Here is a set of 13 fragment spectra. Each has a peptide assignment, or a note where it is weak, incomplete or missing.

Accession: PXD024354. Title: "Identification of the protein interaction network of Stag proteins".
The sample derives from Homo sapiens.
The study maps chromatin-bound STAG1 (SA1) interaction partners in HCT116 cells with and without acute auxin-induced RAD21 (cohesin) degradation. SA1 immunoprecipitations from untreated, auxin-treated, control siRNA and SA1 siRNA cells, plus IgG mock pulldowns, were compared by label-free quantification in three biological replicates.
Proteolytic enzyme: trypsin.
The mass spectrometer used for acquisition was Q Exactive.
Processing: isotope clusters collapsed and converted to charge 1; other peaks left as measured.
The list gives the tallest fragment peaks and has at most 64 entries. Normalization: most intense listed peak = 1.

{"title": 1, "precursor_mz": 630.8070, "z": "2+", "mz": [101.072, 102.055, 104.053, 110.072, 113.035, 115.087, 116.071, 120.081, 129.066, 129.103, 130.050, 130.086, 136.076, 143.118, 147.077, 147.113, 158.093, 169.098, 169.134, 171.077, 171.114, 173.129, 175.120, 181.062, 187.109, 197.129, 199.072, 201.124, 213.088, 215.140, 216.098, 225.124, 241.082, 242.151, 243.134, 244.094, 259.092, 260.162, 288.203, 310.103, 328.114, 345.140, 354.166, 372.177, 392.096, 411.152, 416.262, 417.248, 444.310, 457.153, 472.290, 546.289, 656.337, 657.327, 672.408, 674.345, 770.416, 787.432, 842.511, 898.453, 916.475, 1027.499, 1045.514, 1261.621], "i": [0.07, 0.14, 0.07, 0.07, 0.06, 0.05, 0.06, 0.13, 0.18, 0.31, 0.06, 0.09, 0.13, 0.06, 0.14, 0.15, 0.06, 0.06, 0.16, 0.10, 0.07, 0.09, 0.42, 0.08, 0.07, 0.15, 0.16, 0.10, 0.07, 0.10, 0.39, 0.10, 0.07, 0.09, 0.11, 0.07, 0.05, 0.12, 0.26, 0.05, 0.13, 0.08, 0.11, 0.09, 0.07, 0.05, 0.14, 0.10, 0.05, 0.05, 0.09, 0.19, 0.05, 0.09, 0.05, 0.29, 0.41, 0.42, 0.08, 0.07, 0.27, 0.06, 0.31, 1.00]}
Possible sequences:
1) TNEELQEELR (99%)
Molecular formula: C51H85N15O22; Calculated mass: 1259.5994 Da; Protein match: Protein MCM10 homolog (MCM10, Q7L590)
Fragment matches:
101.072 → imm. Q
102.055 → imm. E
158.093 → y1-NH3
175.120 → y1
199.072 → b2-NH3
215.140 → int. EL-CO
216.098 → b2
225.124 → int. EL-H2O
241.082 → int. EE-H2O
242.151 → int. LQ
243.134 → int. EL
244.094 → int. NE
259.092 → int. EE
288.203 → y2
328.114 → b3-NH3
345.140 → b3
354.166 → int. EEL-H2O
372.177 → int. EEL
417.248 → y3
457.153 → b4-NH3
546.289 → y4
656.337 → y5-H2O
657.327 → y5-NH3
674.345 → y5
787.432 → y6
916.475 → y7
1027.499 → y8-H2O
1045.514 → y8

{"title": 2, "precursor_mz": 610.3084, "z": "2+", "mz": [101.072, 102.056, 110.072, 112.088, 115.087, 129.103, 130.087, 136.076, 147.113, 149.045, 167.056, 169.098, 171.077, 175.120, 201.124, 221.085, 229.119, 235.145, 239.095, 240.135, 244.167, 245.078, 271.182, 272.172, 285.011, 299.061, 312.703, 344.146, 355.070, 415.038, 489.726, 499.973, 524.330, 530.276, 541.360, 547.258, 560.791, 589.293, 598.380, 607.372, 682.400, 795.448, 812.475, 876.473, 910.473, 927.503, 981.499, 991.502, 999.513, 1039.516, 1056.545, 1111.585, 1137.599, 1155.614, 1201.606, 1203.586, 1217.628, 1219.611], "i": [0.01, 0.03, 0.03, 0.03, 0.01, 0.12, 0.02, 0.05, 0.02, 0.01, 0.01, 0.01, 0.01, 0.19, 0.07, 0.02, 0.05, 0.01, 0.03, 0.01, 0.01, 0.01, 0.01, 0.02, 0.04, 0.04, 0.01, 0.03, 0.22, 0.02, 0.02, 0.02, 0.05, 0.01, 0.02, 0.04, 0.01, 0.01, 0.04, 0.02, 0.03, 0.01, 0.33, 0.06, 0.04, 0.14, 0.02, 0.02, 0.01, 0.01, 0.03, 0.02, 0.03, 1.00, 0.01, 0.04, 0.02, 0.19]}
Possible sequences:
1) VEDSTM[Oxidation]PIRR (90%)
Molecular formula: C49H86N16O18S; Calculated mass: 1218.6027 Da; Protein match: Heterochromatin protein 1-binding protein 3 (HP1BP3, Q5SSJ5)
Fragment matches:
102.056 → imm. E
112.088 → imm. R-NH3
175.120 → y1
201.124 → a2
229.119 → b2
344.146 → b3
524.330 → y4-NH3
541.360 → y4
812.475 → y7-CH4SO
876.473 → y7
927.503 → y8-CH4SO
981.499 → b9-CH4SO
991.502 → y8
1056.545 → y9-CH4SO
1219.611 → prec

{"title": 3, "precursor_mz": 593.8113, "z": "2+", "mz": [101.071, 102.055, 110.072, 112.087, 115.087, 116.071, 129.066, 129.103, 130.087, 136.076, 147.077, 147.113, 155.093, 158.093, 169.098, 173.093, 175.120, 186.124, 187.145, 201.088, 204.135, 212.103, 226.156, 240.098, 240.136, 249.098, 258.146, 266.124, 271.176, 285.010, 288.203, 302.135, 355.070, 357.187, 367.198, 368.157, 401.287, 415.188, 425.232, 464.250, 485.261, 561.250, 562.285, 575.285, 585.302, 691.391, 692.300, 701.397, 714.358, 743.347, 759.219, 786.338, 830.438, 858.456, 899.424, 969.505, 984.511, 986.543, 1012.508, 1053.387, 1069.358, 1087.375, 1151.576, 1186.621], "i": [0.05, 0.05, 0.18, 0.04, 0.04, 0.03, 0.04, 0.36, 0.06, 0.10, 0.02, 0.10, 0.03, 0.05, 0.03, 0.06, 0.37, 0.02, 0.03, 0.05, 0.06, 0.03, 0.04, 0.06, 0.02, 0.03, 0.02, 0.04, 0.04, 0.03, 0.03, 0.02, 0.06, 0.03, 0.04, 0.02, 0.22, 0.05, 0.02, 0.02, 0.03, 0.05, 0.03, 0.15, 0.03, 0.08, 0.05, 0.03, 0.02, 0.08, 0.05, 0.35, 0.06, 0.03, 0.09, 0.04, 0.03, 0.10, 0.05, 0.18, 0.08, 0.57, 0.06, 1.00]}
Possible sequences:
1) AERENADIIR (99%)
Molecular formula: C48H83N17O18; Calculated mass: 1185.6102 Da
Fragment matches:
102.055 → imm. E
112.087 → imm. R-NH3
158.093 → y1-NH3
173.093 → a2
175.120 → y1
201.088 → b2
271.176 → y2-NH3
288.203 → y2
357.187 → b3
401.287 → y3
485.261 → y8-NH3 2+
585.302 → prec-NH3 2+
701.397 → y6
786.338 → b7
830.438 → y7
899.424 → b8
969.505 → y8-NH3
984.511 → a9
986.543 → y8
1012.508 → b9
1186.621 → prec

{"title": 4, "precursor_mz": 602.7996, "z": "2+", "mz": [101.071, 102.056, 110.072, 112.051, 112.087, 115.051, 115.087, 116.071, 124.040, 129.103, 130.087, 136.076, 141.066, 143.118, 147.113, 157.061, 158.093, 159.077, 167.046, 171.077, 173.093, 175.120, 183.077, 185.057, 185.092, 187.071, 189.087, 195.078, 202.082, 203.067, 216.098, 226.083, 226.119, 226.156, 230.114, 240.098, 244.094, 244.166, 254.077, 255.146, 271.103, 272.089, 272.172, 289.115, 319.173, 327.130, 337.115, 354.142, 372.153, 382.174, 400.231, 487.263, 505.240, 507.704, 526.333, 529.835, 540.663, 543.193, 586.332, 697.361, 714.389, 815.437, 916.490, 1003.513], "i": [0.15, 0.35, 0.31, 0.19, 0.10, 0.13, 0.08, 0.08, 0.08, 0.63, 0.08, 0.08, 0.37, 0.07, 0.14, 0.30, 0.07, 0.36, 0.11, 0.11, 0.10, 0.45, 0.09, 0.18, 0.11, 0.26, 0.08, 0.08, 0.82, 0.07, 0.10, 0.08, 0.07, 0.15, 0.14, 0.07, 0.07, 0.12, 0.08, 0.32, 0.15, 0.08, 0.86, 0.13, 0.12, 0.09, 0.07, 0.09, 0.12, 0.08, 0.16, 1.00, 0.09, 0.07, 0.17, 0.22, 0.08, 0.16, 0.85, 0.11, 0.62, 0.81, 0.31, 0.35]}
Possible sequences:
1) SNSTTQVSQPR (99%)
Molecular formula: C47H81N17O20; Calculated mass: 1203.5844 Da; Protein match: Centrosomal protein of 131 kDa (CEP131, Q9UPN4)
Fragment matches:
101.071 → imm. Q
112.087 → imm. R-NH3
158.093 → y1-NH3
171.077 → int. ST-H2O
175.120 → y1
185.057 → b2-NH3
189.087 → int. ST
202.082 → b2
216.098 → int. SQ
226.119 → int. QP
230.114 → int. TQ
255.146 → y2-NH3
271.103 → b3-H2O
272.089 → b3-NH3
272.172 → y2
289.115 → b3
372.153 → b4-H2O
400.231 → y3
487.263 → y4
586.332 → y5
697.361 → y6-NH3
714.389 → y6
815.437 → y7
916.490 → y8
1003.513 → y9

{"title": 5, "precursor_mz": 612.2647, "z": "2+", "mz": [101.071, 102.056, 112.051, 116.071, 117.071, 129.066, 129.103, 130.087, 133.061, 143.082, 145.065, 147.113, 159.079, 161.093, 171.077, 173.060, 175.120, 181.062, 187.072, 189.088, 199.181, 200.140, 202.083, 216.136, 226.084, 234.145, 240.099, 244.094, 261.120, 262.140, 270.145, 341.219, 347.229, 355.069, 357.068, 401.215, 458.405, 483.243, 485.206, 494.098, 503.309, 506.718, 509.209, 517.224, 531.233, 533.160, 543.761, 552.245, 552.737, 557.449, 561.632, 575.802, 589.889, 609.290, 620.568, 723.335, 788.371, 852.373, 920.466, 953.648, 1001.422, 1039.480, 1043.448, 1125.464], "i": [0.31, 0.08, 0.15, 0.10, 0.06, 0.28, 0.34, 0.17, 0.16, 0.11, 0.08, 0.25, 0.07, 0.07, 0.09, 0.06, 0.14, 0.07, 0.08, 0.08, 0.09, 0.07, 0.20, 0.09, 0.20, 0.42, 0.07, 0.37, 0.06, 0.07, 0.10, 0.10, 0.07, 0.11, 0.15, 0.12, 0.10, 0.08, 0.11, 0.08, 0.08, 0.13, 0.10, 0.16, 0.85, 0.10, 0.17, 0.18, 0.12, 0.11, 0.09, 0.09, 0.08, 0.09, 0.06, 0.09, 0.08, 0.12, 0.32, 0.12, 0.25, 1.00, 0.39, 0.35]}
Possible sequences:
1) GADQNEM[Oxidation]DISK (99%)
Molecular formula: C47H78N14O22S; Calculated mass: 1222.5136 Da; Protein match: Nucleosome-remodeling factor subunit BPTF (BPTF, Q12830)
Fragment matches:
101.071 → a2
102.056 → imm. E
129.066 → b2
129.103 → y1-H2O
130.087 → y1-NH3
147.113 → y1
216.136 → y2-H2O
226.084 → b3-H2O
234.145 → y2
244.094 → b3
347.229 → y3
609.290 → y5
852.373 → y7

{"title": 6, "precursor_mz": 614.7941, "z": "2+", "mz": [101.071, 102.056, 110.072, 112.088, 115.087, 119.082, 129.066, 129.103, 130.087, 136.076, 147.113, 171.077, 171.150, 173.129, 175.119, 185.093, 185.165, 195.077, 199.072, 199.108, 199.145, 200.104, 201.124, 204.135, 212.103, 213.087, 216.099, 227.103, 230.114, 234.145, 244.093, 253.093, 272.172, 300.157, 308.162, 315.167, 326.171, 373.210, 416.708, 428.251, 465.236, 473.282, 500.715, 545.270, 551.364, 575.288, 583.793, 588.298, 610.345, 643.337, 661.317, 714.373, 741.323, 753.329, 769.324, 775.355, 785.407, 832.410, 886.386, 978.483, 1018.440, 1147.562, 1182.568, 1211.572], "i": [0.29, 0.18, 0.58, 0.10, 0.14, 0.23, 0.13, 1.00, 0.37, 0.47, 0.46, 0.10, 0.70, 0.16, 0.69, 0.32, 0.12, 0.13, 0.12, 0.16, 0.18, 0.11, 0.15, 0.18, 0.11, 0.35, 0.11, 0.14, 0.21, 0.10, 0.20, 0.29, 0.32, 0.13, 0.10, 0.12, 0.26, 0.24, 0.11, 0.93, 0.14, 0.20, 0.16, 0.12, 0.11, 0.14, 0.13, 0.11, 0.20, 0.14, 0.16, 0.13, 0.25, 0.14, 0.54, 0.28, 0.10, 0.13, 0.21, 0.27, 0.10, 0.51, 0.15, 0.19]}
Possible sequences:
1) DPLQNSPGSEGK (99%)
Molecular formula: C50H81N15O21; Calculated mass: 1227.5731 Da; Protein match: Protein Jade-1 (JADE1, Q6IE81)
Fragment matches:
101.071 → imm. Q
102.056 → imm. E
129.103 → y1-H2O
130.087 → y1-NH3
147.113 → y1
185.093 → a2
195.077 → b2-H2O
204.135 → y2
213.087 → b2
308.162 → b3-H2O
315.167 → y3-H2O
326.171 → b3
661.317 → y7
775.355 → y8
886.386 → y9-NH3

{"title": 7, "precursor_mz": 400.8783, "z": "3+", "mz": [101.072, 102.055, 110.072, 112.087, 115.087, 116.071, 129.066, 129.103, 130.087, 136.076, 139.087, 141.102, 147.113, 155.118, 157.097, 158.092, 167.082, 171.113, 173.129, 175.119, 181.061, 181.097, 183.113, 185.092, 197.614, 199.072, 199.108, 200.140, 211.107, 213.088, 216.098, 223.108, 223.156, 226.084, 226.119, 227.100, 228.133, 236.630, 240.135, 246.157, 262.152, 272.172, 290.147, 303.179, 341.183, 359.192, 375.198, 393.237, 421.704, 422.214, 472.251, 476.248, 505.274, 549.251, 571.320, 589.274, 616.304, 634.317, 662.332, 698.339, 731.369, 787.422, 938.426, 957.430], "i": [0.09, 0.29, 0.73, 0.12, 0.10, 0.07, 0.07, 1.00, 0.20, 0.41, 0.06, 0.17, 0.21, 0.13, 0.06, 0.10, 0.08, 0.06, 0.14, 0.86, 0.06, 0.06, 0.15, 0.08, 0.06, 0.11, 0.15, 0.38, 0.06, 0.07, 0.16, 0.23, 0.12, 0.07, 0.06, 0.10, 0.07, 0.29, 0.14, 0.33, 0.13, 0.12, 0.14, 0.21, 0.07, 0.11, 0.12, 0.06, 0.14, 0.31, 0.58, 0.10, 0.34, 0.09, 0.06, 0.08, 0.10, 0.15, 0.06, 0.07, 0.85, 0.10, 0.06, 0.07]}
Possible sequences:
1) EKTPATTPEAR (99%)
Molecular formula: C50H85N15O19; Calculated mass: 1199.6146 Da; Protein match: THO complex subunit 2 (THOC2, Q8NI27)
Fragment matches:
102.055 → a1
112.087 → imm. R-NH3
158.092 → y1-NH3
175.119 → y1
236.630 → y4 2+
240.135 → b2-H2O
246.157 → y2
341.183 → b3-H2O
359.192 → b3
375.198 → y3
472.251 → y4

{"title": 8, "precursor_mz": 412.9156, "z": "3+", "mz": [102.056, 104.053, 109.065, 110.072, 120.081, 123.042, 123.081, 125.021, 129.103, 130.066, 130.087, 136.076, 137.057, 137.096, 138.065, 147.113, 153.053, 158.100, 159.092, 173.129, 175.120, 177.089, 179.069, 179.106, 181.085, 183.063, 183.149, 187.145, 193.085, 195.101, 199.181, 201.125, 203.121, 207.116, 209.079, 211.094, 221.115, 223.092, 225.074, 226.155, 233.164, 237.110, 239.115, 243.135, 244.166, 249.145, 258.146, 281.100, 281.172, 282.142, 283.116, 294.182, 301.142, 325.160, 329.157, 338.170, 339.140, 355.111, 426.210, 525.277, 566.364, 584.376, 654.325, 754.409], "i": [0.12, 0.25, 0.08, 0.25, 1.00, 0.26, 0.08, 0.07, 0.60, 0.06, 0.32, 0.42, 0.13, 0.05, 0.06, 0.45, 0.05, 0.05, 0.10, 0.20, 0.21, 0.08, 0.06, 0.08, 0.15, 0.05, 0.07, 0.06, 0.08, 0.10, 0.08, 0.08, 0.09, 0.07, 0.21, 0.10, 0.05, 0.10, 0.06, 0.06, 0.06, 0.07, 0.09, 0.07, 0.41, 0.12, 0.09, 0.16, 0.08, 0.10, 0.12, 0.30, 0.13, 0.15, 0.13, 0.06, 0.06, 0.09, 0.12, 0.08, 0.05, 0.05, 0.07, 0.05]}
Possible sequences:
1) GRDPVEILIPK (99%)
Molecular formula: C56H97N15O16; Calculated mass: 1235.7238 Da; Protein match: 7SK snRNA methylphosphate capping enzyme (MEPCE, Q7L2J0)
Fragment matches:
102.056 → imm. E
129.103 → y1-H2O
130.087 → y1-NH3
147.113 → y1
226.155 → y2-H2O
244.166 → y2
329.157 → b3
426.210 → b4
525.277 → b5
654.325 → b6

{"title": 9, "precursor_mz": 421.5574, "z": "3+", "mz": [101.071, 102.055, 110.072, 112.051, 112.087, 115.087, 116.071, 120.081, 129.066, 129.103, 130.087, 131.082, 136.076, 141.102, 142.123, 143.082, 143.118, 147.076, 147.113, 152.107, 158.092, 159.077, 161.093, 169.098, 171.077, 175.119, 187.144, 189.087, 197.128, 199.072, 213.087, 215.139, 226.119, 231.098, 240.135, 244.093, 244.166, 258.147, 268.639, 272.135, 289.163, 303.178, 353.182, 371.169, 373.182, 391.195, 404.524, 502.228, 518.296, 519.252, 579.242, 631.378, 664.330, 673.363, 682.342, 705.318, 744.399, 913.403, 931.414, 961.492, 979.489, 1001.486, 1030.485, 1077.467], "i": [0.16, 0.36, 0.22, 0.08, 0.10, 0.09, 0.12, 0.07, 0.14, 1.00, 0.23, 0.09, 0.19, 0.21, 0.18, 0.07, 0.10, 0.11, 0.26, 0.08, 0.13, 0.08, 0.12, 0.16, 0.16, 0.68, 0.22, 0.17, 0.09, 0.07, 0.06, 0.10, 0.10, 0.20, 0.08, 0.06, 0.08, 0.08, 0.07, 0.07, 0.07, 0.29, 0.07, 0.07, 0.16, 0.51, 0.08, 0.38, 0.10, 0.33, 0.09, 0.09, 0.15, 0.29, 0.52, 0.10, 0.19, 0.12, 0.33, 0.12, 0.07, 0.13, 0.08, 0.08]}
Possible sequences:
1) LTSSNEINKEK (90%)
Molecular formula: C52H91N15O21; Calculated mass: 1261.6514 Da; Protein match: SR-related and CTD-associated factor 8 (SCAF8, Q9UPN6)
Fragment matches:
102.055 → imm. E
129.103 → y1-H2O
130.087 → y1-NH3
147.113 → y1
187.144 → a2
197.128 → b2-H2O
215.139 → b2
258.147 → y2-H2O
518.296 → y4
631.378 → y5
961.492 → y8

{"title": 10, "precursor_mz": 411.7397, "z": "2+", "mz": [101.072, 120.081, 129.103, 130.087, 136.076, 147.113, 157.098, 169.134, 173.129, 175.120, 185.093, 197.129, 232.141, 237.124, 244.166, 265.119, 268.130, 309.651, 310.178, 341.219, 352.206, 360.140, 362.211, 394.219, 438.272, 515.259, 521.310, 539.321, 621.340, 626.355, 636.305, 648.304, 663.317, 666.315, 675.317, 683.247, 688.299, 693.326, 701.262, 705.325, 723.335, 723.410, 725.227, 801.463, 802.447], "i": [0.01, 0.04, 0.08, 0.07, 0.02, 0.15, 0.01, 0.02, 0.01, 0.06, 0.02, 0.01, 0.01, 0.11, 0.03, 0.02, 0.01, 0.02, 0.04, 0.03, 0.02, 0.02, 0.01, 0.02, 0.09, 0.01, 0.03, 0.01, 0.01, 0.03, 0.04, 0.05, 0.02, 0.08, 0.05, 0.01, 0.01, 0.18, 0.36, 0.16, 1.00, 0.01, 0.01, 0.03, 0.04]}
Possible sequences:
1) VPSTPPPK (99%)
Molecular formula: C38H63N9O11; Calculated mass: 821.4647 Da; Protein match: Splicing factor, arginine/serine-rich 19 (SCAF1, Q9H7N4)
Fragment matches:
129.103 → y1-H2O
130.087 → y1-NH3
147.113 → y1
169.134 → a2
197.129 → b2
244.166 → y2
341.219 → y3
362.211 → y7 2+
438.272 → y4
521.310 → y5-H2O
539.321 → y5
626.355 → y6
723.410 → y7

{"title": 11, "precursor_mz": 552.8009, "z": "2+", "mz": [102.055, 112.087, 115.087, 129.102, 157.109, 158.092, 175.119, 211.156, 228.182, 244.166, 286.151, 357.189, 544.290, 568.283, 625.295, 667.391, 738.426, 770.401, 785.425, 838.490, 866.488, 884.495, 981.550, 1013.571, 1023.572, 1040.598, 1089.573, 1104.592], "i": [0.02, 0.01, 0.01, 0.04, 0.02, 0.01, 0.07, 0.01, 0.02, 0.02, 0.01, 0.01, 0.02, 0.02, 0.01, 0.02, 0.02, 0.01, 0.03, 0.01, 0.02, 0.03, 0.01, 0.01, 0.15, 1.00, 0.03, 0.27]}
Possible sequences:
1) RVAAM[Oxidation]SVAQR (60%)
2) anything else (40%)
Fragment matches:
112.087 → imm. R-NH3
157.109 → y1-H2O
158.092 → y1-NH3
175.119 → y1
228.182 → a2
286.151 → y2-NH3
357.189 → y3-NH3
544.290 → prec-NH3 2+
667.391 → b7-CH4SO
738.426 → b8-CH4SO
785.425 → y8-CH4SO
866.488 → b9-CH4SO
884.495 → y9-CH4SO
1104.592 → prec

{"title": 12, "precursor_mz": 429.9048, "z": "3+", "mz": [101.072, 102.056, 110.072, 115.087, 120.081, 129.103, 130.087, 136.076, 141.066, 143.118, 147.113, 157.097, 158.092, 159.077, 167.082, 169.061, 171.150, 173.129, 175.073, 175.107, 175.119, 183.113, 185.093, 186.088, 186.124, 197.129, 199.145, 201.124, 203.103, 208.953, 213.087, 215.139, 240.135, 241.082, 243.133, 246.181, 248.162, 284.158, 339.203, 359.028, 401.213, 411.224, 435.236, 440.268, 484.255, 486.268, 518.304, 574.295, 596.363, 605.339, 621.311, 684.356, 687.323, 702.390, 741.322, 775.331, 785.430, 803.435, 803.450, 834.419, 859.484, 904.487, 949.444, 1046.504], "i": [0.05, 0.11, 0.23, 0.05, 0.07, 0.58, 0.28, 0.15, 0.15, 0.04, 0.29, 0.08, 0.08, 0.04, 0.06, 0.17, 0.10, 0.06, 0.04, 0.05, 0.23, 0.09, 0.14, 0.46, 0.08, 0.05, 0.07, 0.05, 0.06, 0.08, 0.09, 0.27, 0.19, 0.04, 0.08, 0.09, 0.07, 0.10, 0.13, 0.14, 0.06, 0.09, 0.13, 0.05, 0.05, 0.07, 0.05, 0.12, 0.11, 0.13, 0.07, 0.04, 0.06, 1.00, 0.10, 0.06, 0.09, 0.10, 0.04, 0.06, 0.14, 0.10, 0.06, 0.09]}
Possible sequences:
1) ANVVTTPSTNRK (99%)
Molecular formula: C53H94N18O19; Calculated mass: 1286.6943 Da; Protein match: Ankyrin repeat and KH domain-containing protein 1 (ANKHD1, Q8IWZ3)
Fragment matches:
129.103 → y1-H2O
130.087 → y1-NH3
147.113 → y1
158.092 → a2
169.061 → b2-NH3
186.088 → b2
518.304 → y4
605.339 → y5
702.390 → y6
785.430 → y7-H2O
803.435 → y7
904.487 → y8

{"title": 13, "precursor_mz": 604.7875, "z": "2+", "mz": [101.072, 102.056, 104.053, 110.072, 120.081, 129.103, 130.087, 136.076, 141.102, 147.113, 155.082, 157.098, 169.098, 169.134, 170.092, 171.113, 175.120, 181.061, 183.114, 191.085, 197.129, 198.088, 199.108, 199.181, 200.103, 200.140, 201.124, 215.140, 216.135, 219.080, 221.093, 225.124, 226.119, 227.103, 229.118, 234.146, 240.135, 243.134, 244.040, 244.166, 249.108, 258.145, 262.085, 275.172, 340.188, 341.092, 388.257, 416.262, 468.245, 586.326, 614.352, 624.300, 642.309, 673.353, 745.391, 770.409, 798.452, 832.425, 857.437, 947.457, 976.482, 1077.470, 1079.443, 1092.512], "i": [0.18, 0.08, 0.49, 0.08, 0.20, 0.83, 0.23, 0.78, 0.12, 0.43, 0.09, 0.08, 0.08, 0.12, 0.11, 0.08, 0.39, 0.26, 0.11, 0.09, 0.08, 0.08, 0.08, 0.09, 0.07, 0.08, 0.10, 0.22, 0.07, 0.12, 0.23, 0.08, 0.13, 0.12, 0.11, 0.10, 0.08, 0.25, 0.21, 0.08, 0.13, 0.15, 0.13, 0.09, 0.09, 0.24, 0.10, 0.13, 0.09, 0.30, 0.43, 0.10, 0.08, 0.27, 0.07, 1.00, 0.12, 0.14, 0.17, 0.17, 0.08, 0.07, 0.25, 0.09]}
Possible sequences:
1) YGMSPPGSVADK (90%)
Molecular formula: C52H81N13O18S; Calculated mass: 1207.5543 Da; Protein match: Large ribosomal subunit protein uL24m (MRPL24, Q96A35)
Fragment matches:
104.053 → imm. M
129.103 → y1-H2O
130.087 → y1-NH3
136.076 → imm. Y
147.113 → y1
221.093 → b2
240.135 → int. SVA-H2O
258.145 → int. SVA
673.353 → y7
770.409 → y8
857.437 → y9